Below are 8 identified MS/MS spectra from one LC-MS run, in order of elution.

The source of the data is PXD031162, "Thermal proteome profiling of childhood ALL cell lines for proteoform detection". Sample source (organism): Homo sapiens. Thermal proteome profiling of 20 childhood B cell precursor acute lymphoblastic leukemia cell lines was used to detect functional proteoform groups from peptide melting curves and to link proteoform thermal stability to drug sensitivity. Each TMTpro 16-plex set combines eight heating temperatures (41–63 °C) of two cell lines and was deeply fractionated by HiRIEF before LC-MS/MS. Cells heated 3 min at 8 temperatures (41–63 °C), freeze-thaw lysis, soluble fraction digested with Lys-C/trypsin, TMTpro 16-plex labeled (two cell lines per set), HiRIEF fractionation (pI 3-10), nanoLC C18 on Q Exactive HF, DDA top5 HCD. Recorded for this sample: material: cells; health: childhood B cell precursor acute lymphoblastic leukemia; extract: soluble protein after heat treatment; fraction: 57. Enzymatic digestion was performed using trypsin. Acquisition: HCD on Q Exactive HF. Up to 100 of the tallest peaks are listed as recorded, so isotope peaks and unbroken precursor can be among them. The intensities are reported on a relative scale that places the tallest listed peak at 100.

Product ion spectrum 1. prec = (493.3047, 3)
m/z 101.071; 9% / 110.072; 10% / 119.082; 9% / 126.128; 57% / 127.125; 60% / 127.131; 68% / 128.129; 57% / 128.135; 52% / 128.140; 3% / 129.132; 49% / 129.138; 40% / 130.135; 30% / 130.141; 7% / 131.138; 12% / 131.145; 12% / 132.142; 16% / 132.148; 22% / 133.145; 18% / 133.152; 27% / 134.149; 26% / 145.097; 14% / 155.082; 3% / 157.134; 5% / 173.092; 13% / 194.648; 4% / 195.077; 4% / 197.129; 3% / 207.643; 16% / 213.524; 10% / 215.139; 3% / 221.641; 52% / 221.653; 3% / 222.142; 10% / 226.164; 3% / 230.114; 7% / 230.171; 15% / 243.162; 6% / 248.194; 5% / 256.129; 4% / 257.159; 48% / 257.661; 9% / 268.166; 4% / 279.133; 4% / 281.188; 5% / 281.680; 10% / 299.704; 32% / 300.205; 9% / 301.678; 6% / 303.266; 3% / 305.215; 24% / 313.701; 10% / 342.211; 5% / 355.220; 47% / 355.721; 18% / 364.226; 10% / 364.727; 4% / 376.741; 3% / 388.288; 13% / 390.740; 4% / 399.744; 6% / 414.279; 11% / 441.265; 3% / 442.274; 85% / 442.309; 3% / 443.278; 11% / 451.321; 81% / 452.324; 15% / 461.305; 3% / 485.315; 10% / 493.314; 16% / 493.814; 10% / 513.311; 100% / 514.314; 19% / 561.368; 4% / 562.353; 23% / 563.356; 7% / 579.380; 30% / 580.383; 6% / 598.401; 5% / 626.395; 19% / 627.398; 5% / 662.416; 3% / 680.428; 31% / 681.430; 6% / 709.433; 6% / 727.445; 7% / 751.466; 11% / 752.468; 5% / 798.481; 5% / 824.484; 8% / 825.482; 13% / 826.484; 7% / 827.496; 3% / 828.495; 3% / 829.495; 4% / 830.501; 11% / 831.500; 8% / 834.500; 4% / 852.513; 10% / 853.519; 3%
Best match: [TMTpro]-HAITATQK[TMTpro] (confidence 99%)
Calculated mass: 1476.8910 Da | Error: +0.9 ppm | Explained intensity: 85% | Backbone bonds with an ion: 7 of 7 | Protein's organism: Homo sapiens | Neutral mass: 1476.892 Da | Stretches of unproven order: none
Marked peaks:
ion	m/z
y1 +K[TMTpro]	451.32
y1^2+	226.16
y2 +Q	579.38
y3 +T	680.43
y4 +A	751.47
y5 +T	852.51
b1 +[TMTpro]-H	442.27
b1^2+	221.64
b2 +A	513.31
b2^2+	257.16
b3 +I	626.40
b3^2+	313.70
b4 +T	727.45
b4^2+	364.23
b5 +A	798.48
b5^2+	399.74
y2-H2O	561.37
y2-NH3	562.35
y2-NH3^2+	281.68
y3-H2O	662.42
y5-H2O	834.50
b4-H2O	709.43
b4-H2O^2+	355.22
b5-H2O^2+	390.74
b6-H2O^2+	441.27
a1	414.28
a2	485.32
a3	598.40
TA-CO internal	145.10
TA-H2O internal	155.08
TA internal	173.09
IT-H2O internal	197.13
IT internal	215.14
TQ internal	230.11
immonium Q	101.07
immonium H	110.07
intact tag	305.22
reporter	126.13
reporter	127.13
reporter	127.13
reporter	128.13
reporter	128.14
reporter	128.14
reporter	129.13
reporter	129.14
reporter	130.14
reporter	130.14
reporter	131.14
reporter	131.15
reporter	132.14
reporter	132.15
reporter	133.15
reporter	133.15
reporter	134.15
b1^2+ isotope	222.14
b2^2+ isotope	257.66
b4-H2O^2+ isotope	355.72
b4^2+ isotope	364.73
b1 isotope	443.28
y1 isotope	452.32
b2 isotope	514.31
y2-NH3 isotope	563.36
y2 isotope	580.38
b3 isotope	627.40
y3 isotope	681.43
y4 isotope	752.47
y5 isotope	853.52

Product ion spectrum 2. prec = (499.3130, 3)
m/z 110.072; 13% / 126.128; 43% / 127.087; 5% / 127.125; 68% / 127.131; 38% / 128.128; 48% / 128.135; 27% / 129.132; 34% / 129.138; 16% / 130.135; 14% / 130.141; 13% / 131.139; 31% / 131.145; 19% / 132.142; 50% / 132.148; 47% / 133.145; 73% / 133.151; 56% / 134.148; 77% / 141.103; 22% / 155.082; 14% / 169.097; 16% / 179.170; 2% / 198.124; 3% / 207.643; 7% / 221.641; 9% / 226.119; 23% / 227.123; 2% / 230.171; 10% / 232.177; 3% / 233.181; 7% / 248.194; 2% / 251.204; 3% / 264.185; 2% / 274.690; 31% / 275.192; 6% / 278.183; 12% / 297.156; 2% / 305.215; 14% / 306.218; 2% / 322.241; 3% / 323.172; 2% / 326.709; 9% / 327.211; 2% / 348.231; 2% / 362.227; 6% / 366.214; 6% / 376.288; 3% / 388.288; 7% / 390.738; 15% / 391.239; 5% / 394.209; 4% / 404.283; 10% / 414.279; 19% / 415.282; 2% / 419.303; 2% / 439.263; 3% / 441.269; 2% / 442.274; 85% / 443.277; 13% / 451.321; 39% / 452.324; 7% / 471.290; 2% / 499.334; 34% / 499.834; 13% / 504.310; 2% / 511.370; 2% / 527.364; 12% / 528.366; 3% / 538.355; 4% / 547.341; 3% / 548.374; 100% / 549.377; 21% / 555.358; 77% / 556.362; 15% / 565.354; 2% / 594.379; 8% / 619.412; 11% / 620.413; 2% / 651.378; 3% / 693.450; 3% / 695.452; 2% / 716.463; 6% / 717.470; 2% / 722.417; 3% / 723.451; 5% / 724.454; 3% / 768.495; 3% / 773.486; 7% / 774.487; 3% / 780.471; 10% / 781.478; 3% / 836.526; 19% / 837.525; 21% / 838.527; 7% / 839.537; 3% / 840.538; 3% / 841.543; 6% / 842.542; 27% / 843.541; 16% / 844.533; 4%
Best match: [TMTpro]-HLPAGPAPK[TMTpro] (confidence 99%)
Calculated mass: 1494.9168 Da | Error: +0.3 ppm | Explained intensity: 83% | Backbone bonds with an ion: 8 of 8 | Protein's organism: Homo sapiens | Neutral mass: 1494.917 Da | Stretches of unproven order: none
Marked peaks:
ion	m/z
y1 +K[TMTpro]	451.32
y2 +P	548.37
y2^2+	274.69
y3 +A	619.41
y4 +P	716.46
y5 +G	773.49
y7^2+ +PA	471.29
b1 +[TMTpro]-H	442.27
b1^2+	221.64
b2 +L	555.36
b2^2+	278.18
b3^2+ +P	326.71
b4 +A	723.45
b4^2+	362.23
b5 +G	780.47
b5^2+	390.74
b6^2+ +P	439.26
a1	414.28
a2	527.36
a4	695.45
GP-CO internal	127.09
PA-CO internal	141.10
GP internal	155.08
PA internal	169.10
PAG internal	226.12
AGPA internal	297.16
PAGP internal	323.17
PAGPA internal	394.21
immonium H	110.07
intact tag	305.22
reporter	126.13
reporter	127.13
reporter	127.13
reporter	128.13
reporter	128.14
reporter	129.13
reporter	129.14
reporter	130.14
reporter	130.14
reporter	131.14
reporter	131.15
reporter	132.14
reporter	132.15
reporter	133.15
reporter	133.15
reporter	134.15
PAG internal isotope	227.12
y2^2+ isotope	275.19
intact tag isotope	306.22
b3^2+ isotope	327.21
b5^2+ isotope	391.24
a1 isotope	415.28
b1 isotope	443.28
y1 isotope	452.32
a2 isotope	528.37
y2 isotope	549.38
b2 isotope	556.36
y3 isotope	620.41
y4 isotope	717.47
b4 isotope	724.45
y5 isotope	774.49
b5 isotope	781.48

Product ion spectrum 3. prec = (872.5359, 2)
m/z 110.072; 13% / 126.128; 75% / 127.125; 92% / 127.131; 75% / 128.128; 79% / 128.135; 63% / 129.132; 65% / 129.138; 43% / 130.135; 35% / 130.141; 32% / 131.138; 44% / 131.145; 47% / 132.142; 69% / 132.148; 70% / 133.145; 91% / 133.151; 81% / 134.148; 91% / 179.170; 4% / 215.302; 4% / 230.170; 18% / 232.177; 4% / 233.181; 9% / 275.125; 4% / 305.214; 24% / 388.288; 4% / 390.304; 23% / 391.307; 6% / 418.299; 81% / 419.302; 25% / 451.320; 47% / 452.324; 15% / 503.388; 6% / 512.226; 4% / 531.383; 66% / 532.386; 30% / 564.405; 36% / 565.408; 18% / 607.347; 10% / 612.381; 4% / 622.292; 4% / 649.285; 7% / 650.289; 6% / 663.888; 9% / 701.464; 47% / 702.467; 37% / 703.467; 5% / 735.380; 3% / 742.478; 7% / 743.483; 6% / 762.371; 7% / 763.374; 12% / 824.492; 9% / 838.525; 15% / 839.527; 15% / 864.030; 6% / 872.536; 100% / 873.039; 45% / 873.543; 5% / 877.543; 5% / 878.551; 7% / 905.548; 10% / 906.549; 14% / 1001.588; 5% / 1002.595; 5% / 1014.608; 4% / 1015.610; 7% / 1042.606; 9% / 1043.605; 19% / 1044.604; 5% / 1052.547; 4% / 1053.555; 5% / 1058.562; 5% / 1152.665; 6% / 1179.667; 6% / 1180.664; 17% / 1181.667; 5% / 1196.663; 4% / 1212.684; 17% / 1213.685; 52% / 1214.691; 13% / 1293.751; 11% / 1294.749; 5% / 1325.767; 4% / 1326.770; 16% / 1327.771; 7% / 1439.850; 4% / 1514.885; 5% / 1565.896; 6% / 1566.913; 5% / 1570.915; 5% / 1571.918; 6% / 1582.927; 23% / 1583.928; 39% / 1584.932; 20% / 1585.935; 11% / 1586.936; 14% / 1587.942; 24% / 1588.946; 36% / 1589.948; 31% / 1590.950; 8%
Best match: [TMTpro]-ILPNYHHLK[TMTpro] via the M+1 peak (confidence 99%)
Calculated mass: 1742.0489 Da | Explained intensity: 78% | Backbone bonds with an ion: 7 of 8 | Protein's organism: Homo sapiens | Neutral mass: 1743.057 Da (M+1 peak) | Stretches of unproven order: P3-N4
Marked peaks:
ion	m/z
y1 +K[TMTpro]	451.32
y2 +L	564.41
y3 +H	701.46
y4 +H	838.53
y5 +Y	1001.59
y7 +PN	1212.68
y8 +L	1325.77
b1 +[TMTpro]-I	418.30
b2 +L	531.38
b4 +PN	742.48
b5 +Y	905.55
b6 +H	1042.61
b7 +H	1179.67
a1	390.30
a2	503.39
a5	877.54
a6	1014.61
HH internal	275.13
PNYH internal	512.23
PNYHH internal	649.29
PNYHHL internal	762.37
immonium H	110.07
intact tag	305.21
reporter	126.13
reporter	127.13
reporter	127.13
reporter	128.13
reporter	128.14
reporter	129.13
reporter	129.14
reporter	130.14
reporter	130.14
reporter	131.14
reporter	131.15
reporter	132.14
reporter	132.15
reporter	133.15
reporter	133.15
reporter	134.15
a1 isotope	391.31
b1 isotope	419.30
y1 isotope	452.32
b2 isotope	532.39
y2 isotope	565.41
PNYHH internal isotope	650.29
y3 isotope	702.47
y3 2nd isotope	703.47
b4 isotope	743.48
PNYHHL internal isotope	763.37
y4 isotope	839.53
a5 isotope	878.55
b5 isotope	906.55
y5 isotope	1002.60
a6 isotope	1015.61
b6 isotope	1043.61
b6 2nd isotope	1044.60
b7 isotope	1180.66
b7 2nd isotope	1181.67
y7 isotope	1213.69
y7 2nd isotope	1214.69
y8 isotope	1326.77
y8 2nd isotope	1327.77

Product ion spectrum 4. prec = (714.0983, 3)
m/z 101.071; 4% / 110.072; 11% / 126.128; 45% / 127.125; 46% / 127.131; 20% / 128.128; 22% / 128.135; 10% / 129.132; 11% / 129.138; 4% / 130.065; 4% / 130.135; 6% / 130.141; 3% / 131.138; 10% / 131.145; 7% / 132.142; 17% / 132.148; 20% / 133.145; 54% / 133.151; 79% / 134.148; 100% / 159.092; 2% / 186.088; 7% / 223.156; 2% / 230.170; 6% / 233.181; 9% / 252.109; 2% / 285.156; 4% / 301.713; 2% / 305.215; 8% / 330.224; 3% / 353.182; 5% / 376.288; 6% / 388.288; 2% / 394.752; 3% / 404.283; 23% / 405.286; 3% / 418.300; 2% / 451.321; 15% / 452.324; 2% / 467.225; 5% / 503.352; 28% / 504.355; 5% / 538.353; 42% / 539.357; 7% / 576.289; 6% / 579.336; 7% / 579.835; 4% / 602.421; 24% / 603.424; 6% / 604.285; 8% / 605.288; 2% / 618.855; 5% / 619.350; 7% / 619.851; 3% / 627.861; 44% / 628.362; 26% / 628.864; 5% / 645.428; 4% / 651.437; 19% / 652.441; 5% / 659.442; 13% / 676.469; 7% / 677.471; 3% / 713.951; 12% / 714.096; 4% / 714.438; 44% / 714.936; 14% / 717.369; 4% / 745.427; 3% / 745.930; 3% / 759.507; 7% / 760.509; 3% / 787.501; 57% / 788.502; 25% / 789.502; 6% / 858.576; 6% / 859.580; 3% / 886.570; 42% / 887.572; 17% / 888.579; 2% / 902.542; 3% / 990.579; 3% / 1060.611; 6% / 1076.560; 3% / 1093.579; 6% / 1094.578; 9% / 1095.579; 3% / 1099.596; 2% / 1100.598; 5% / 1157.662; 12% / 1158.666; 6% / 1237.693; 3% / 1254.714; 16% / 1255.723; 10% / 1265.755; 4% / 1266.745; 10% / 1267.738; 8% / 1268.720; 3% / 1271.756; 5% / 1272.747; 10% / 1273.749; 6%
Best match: [TMTpro]-VVVGQVPPGTNHISK[TMTpro] (confidence 99%)
Calculated mass: 2139.2661 Da | Error: +3.2 ppm | Explained intensity: 84% | Backbone bonds with an ion: 13 of 14 | Protein's organism: Homo sapiens | Neutral mass: 2139.273 Da | Stretches of unproven order: G9-T10
Marked peaks:
ion	m/z
y1 +K[TMTpro]	451.32
y2 +S	538.35
y3 +I	651.44
y4^2+ +H	394.75
y5 +N	902.54
y7 +GT	1060.61
y8 +P	1157.66
y8^2+	579.34
y9 +P	1254.71
y9^2+	627.86
b1 +[TMTpro]-V	404.28
b2 +V	503.35
b3 +V	602.42
b4 +G	659.44
b5 +Q	787.50
b6 +V	886.57
b12^2+	745.43
y9-NH3	1237.69
y9-H2O^2+	618.86
y9-NH3^2+	619.35
a1	376.29
a5	759.51
a6	858.58
prec^3+	714.10
GQ internal	186.09
NH internal	252.11
VGQ internal	285.16
PPGT internal	353.18
PPGTN internal	467.23
PPGTNH internal	604.29
immonium Q	101.07
immonium H	110.07
intact tag	305.22
reporter	126.13
reporter	127.13
reporter	127.13
reporter	128.13
reporter	128.14
reporter	129.13
reporter	129.14
reporter	130.14
reporter	130.14
reporter	131.14
reporter	131.15
reporter	132.14
reporter	132.15
reporter	133.15
reporter	133.15
reporter	134.15
b1 isotope	405.29
y1 isotope	452.32
b2 isotope	504.36
y2 isotope	539.36
y8^2+ isotope	579.84
b3 isotope	603.42
PPGTNH internal isotope	605.29
y9-NH3^2+ isotope	619.85
y9^2+ isotope	628.36
y9^2+ 2nd isotope	628.86
y3 isotope	652.44
b12^2+ isotope	745.93
a5 isotope	760.51
b5 isotope	788.50
b5 2nd isotope	789.50
a6 isotope	859.58
b6 isotope	887.57
b6 2nd isotope	888.58
y8 isotope	1158.67
y9 isotope	1255.72

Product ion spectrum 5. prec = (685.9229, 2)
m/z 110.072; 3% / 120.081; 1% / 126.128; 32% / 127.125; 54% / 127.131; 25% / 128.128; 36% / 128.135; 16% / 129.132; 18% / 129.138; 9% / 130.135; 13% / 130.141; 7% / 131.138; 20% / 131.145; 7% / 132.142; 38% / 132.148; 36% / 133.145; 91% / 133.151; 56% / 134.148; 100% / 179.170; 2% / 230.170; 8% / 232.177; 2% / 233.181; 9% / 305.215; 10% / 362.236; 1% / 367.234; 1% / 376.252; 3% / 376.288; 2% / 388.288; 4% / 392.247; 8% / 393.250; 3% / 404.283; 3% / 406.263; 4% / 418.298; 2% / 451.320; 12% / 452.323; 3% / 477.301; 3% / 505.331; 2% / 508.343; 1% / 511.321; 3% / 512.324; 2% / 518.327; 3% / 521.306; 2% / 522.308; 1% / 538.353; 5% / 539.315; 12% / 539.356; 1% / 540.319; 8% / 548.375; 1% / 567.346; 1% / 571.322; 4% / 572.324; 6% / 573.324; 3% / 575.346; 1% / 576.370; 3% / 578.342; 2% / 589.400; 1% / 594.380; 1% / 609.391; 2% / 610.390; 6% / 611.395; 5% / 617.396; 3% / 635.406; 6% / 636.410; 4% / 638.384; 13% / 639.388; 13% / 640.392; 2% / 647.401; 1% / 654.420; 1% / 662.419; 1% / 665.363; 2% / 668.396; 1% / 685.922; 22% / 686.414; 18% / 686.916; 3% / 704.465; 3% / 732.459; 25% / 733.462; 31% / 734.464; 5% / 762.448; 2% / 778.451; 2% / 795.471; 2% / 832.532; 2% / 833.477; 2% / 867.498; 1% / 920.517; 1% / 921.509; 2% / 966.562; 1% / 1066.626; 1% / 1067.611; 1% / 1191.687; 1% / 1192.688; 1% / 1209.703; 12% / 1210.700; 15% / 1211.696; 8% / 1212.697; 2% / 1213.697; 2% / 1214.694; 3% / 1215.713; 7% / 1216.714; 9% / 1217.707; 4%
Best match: [TMTpro]-ATVWASK[TMTpro] (confidence 85%)
Calculated mass: 1369.8215 Da | Error: +7.1 ppm | Explained intensity: 66% | Backbone bonds with an ion: 6 of 6 | Protein's organism: Homo sapiens | Neutral mass: 1369.831 Da | Stretches of unproven order: none
Marked peaks:
ion	m/z
y1 +K[TMTpro]	451.32
y2 +S	538.35
y3 +A	609.39
y4 +W	795.47
b1 +[TMTpro]-A	376.25
b2 +T	477.30
b3 +V	576.37
b4 +W	762.45
b5 +A	833.48
b6 +S	920.52
a3	548.38
prec^2+	685.92
intact tag	305.22
reporter	126.13
reporter	127.13
reporter	127.13
reporter	128.13
reporter	128.14
reporter	129.13
reporter	129.14
reporter	130.14
reporter	130.14
reporter	131.14
reporter	131.15
reporter	132.14
reporter	132.15
reporter	133.15
reporter	133.15
reporter	134.15
y1 isotope	452.32
y2 isotope	539.36

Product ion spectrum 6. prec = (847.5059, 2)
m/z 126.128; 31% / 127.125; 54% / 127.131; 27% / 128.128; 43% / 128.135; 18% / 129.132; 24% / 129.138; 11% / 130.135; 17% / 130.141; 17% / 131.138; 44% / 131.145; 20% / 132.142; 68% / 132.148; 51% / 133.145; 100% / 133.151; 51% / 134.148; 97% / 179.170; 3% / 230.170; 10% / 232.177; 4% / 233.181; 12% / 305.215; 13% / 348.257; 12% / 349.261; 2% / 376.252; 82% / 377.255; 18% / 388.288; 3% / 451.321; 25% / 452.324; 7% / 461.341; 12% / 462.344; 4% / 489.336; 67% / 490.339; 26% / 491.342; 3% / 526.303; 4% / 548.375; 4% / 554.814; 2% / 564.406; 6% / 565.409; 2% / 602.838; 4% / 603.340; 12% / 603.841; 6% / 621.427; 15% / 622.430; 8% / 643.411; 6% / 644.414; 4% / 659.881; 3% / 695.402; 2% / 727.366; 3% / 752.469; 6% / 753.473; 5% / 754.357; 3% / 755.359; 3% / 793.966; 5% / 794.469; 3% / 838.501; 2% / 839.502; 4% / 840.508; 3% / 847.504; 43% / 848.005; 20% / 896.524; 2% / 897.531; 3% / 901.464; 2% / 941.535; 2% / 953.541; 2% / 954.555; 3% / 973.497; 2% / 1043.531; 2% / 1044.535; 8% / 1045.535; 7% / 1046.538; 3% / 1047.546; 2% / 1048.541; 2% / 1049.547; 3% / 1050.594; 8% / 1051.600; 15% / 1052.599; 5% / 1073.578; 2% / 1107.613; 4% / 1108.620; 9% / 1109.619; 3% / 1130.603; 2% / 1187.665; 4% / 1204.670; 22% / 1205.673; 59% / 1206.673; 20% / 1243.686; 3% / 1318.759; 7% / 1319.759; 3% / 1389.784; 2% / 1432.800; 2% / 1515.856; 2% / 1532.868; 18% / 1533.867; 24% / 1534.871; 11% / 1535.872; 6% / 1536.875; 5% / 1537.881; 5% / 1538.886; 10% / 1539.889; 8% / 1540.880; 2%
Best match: [TMTpro]-ALPGPGGSMGLK[TMTpro] via the M+1 peak (confidence 99%)
Calculated mass: 1691.9890 Da | Explained intensity: 81% | Backbone bonds with an ion: 11 of 11 | Protein's organism: Homo sapiens | Neutral mass: 1692.997 Da (M+1 peak) | Stretches of unproven order: none
Marked peaks:
ion	m/z
y1 +K[TMTpro]	451.32
y2 +L	564.41
y3 +G	621.43
y4 +M	752.47
y5 +S	839.50
y6 +G	896.52
y7 +G	953.54
y8 +P	1050.59
y9 +G	1107.61
y10 +P	1204.67
y10^2+	602.84
b1 +[TMTpro]-A	376.25
b2 +L	489.34
b4 +PG	643.41
b8	941.54
a1	348.26
a2	461.34
intact tag	305.22
reporter	126.13
reporter	127.13
reporter	127.13
reporter	128.13
reporter	128.14
reporter	129.13
reporter	129.14
reporter	130.14
reporter	130.14
reporter	131.14
reporter	131.15
reporter	132.14
reporter	132.15
reporter	133.15
reporter	133.15
reporter	134.15
a1 isotope	349.26
b1 isotope	377.26
y1 isotope	452.32
a2 isotope	462.34
b2 isotope	490.34
b2 2nd isotope	491.34
y2 isotope	565.41
y10^2+ isotope	603.34
y10^2+ 2nd isotope	603.84
y3 isotope	622.43
b4 isotope	644.41
y4 isotope	753.47
y5 isotope	840.51
y6 isotope	897.53
y8 isotope	1051.60
y8 2nd isotope	1052.60
y9 isotope	1108.62
y9 2nd isotope	1109.62
y10 isotope	1205.67
y10 2nd isotope	1206.67

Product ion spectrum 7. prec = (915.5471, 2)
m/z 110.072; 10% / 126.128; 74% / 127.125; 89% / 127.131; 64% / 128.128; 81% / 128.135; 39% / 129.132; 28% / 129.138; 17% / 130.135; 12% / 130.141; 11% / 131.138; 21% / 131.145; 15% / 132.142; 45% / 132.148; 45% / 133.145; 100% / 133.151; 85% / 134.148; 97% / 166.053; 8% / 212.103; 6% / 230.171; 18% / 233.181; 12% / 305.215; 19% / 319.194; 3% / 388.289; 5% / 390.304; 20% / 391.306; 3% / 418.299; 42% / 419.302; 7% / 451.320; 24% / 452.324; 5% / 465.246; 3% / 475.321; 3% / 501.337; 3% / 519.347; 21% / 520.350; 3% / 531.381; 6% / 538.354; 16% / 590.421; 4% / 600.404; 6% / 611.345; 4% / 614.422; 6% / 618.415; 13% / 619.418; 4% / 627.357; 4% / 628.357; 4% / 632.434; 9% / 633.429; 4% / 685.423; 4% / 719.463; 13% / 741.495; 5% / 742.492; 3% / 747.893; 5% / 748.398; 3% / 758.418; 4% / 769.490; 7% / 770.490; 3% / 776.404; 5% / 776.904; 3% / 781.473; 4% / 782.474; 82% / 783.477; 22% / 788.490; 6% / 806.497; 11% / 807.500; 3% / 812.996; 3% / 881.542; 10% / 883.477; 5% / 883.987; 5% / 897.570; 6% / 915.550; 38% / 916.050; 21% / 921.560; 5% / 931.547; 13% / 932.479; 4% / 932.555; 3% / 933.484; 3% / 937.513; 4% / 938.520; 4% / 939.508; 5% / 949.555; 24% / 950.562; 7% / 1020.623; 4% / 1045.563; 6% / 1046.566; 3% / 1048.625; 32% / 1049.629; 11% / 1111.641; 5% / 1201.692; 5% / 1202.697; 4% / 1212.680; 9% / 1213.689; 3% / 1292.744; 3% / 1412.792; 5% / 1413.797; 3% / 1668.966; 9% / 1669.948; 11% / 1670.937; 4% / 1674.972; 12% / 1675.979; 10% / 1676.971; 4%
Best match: [TMTpro]-ITVTSE[Methyl]VPFSK[TMTpro] (confidence 90%)
Calculated mass: 1829.0795 Da | Error: +0.1 ppm | Explained intensity: 84% | Backbone bonds with an ion: 10 of 10 | Protein's organism: Homo sapiens | Neutral mass: 1829.080 Da | Stretches of unproven order: none
Marked peaks:
ion	m/z
y1 +K[TMTpro]	451.32
y2 +S	538.35
y3 +F	685.42
y4 +P	782.47
y5 +V	881.54
y7 +SE[Methyl]	1111.64
y8 +T	1212.68
y10 +TV	1412.79
b1 +[TMTpro]-I	418.30
b2 +T	519.35
b3 +V	618.42
b4 +T	719.46
b5 +S	806.50
b6 +E[Methyl]	949.56
b7 +V	1048.63
b9 +PF	1292.74
b2-H2O	501.34
b3-H2O	600.40
b5-H2O	788.49
b6-H2O	931.55
a1	390.30
a3	590.42
a6	921.56
a7	1020.62
prec^2+	915.55
intact tag	305.22
reporter	126.13
reporter	127.13
reporter	127.13
reporter	128.13
reporter	128.14
reporter	129.13
reporter	129.14
reporter	130.14
reporter	130.14
reporter	131.14
reporter	131.15
reporter	132.14
reporter	132.15
reporter	133.15
reporter	133.15
reporter	134.15
a1 isotope	391.31
b1 isotope	419.30
y1 isotope	452.32
b2 isotope	520.35
b3 isotope	619.42
y4 isotope	783.48
b5 isotope	807.50
prec^2+ isotope	916.05
b6-H2O isotope	932.56
b6 isotope	950.56
b7 isotope	1049.63
y8 isotope	1213.69
y10 isotope	1413.80

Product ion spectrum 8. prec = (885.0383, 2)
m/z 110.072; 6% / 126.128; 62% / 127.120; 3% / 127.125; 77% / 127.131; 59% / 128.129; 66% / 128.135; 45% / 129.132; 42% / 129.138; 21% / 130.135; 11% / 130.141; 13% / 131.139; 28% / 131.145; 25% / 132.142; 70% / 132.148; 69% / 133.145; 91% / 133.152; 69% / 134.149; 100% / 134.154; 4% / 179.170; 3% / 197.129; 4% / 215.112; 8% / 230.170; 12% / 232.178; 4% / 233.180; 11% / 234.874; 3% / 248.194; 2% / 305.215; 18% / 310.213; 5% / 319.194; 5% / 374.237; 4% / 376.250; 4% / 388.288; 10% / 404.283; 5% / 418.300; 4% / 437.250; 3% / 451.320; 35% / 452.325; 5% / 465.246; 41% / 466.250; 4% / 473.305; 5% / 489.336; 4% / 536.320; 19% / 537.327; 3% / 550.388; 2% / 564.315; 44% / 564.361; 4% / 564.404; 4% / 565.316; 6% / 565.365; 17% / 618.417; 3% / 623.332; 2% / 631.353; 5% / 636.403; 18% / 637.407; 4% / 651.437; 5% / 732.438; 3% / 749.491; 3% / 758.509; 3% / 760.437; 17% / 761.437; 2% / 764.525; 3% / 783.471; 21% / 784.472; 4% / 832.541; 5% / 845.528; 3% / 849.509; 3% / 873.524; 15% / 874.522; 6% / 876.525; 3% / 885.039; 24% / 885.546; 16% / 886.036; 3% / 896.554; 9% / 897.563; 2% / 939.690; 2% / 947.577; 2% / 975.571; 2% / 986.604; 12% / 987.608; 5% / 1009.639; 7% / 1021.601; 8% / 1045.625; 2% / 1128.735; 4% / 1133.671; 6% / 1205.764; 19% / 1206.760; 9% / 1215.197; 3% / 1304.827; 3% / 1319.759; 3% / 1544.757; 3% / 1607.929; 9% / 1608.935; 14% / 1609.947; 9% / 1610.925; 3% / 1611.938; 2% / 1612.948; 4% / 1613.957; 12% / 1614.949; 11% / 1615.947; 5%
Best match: [TMTpro]-C[Carbamidomethyl]VPVLIFANK[TMTpro] (confidence 99%)
Calculated mass: 1768.0566 Da | Error: +3.1 ppm | Explained intensity: 84% | Backbone bonds with an ion: 8 of 9 | Protein's organism: Homo sapiens | Neutral mass: 1768.062 Da | Stretches of unproven order: P3-V4
Marked peaks:
ion	m/z
y1 +K[TMTpro]	451.32
y2 +N	565.37
y3 +A	636.40
y4 +F	783.47
y5 +I	896.55
y6 +L	1009.64
y8 +PV	1205.76
y9 +V	1304.83
b1 +[TMTpro]-C[Carbamidomethyl]	465.25
b2 +V	564.32
b4 +PV	760.44
b5 +L	873.52
b6 +I	986.60
b7 +F	1133.67
a1	437.25
a2	536.32
a4	732.44
a5	845.53
prec-NH3^2+	876.53
prec^2+	885.04
VP internal	197.13
PVL internal	310.21
intact tag	305.22
reporter	126.13
reporter	127.12
reporter	127.13
reporter	127.13
reporter	128.13
reporter	128.14
reporter	129.13
reporter	129.14
reporter	130.14
reporter	130.14
reporter	131.14
reporter	131.15
reporter	132.14
reporter	132.15
reporter	133.15
reporter	133.15
reporter	134.15
reporter	134.15
y1 isotope	452.33
b1 isotope	466.25
a2 isotope	537.33
b2 isotope	565.32
y3 isotope	637.41
b4 isotope	761.44
y4 isotope	784.47
b5 isotope	874.52
prec^2+ isotope	885.55
y5 isotope	897.56
b6 isotope	987.61
y8 isotope	1206.76